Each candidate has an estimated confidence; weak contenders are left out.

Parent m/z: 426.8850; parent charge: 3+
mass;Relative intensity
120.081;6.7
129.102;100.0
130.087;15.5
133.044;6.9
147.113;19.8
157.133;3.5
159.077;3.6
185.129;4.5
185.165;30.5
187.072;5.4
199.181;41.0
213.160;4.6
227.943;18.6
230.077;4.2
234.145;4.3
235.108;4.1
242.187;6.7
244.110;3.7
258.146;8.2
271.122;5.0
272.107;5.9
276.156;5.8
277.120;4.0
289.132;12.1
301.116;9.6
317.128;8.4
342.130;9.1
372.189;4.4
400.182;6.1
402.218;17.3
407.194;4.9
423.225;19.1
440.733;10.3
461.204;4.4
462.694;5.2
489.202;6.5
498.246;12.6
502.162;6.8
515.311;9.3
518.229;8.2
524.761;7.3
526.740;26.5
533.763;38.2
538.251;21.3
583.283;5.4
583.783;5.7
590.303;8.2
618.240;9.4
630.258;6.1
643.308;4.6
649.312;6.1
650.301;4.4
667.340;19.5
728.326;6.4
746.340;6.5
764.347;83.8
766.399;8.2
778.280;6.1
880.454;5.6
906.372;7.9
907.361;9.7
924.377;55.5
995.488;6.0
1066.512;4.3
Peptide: LIKC[+57.0215]PEDFEK
Probability correct: 0.99
Mods: carbamidomethylation on C4
Formula: C57H91N13O18S
Theoretical neutral mass: 1277.6326 Da
Precursor error: +0.5 ppm
Matched intensity: 63%
Bond coverage: 8 of 9
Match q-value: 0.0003
Organism: Heterocephalus glaber
Precursor neutral mass: 1277.633 Da
Marked peaks: [(120.081, "imm. F"), (129.102, "y1-H2O"), (130.087, "y1-NH3"), (133.044, "imm. C(cam)"), (147.113, "y1"), (199.181, "a2"), (242.187, "int(IK)"), (258.146, "y2-H2O"), (276.156, "y2"), (277.120, "int(FE)"), (289.132, "int(KC[+57.0215])"), (342.130, "int(PED)"), (402.218, "int(IKC[+57.0215])"), (423.225, "y3"), (462.694, "y7(2+)"), (489.202, "int(PEDF)"), (502.162, "int(C[+57.0215]PED)"), (518.229, "y8-NH3(2+)"), (526.740, "y8(2+)"), (538.251, "y4"), (583.283, "y9(2+)"), (583.783, "y9(2+) iso1"), (618.240, "int(PEDFE)"), (746.340, "y6-H2O"), (764.347, "y6"), (906.372, "y7-H2O"), (924.377, "y7")]

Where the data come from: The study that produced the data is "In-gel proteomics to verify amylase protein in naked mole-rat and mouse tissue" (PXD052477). The study's record names Mus musculus and Heterocephalus glaber. Conditions of this sample: extract: in-gel tryptic digest. The peptides result from digestion with trypsin. The measurements used Orbitrap Exploris 480 as the mass spectrometer and HCD for fragmentation.